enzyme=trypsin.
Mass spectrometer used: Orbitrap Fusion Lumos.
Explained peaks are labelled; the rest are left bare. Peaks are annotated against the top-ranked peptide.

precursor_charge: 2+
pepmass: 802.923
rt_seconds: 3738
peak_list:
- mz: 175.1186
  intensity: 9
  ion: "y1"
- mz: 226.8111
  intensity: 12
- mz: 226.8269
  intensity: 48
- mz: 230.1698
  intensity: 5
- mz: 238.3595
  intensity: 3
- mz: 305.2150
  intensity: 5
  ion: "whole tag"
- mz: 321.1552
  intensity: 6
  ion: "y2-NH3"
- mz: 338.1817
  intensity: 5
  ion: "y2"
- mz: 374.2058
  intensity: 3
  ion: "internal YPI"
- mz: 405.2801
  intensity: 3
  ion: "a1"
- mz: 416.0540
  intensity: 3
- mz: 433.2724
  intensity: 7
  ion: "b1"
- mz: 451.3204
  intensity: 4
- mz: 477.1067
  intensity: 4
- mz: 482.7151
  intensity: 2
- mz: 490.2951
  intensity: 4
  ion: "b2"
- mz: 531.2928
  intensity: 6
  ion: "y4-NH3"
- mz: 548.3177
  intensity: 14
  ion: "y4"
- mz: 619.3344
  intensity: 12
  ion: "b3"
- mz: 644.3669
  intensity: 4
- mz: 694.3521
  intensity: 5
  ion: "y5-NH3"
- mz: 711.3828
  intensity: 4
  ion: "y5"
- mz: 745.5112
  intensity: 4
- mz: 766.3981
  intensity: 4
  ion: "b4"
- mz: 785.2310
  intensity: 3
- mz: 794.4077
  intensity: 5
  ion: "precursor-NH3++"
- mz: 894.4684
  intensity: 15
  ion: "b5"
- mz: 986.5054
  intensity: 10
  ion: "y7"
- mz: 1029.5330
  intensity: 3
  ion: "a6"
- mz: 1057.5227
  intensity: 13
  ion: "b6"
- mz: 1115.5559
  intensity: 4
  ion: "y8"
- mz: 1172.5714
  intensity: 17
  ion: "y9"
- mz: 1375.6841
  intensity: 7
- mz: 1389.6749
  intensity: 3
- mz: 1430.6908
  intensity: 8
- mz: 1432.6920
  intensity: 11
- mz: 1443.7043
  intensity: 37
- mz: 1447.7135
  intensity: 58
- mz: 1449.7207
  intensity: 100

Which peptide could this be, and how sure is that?
#1 (tmtpro)-QGEFQYPIYR - 99%

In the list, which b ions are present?
b1, b2, b3, b4, b5 and b6.

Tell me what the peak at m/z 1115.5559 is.
Peak at m/z 1115.5559, assigned y8: the last 8 residues (EFQYPIYR), charge 1+.

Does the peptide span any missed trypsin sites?
It has none.

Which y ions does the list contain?
y1, y2, y4, y5, y7, y8 and y9.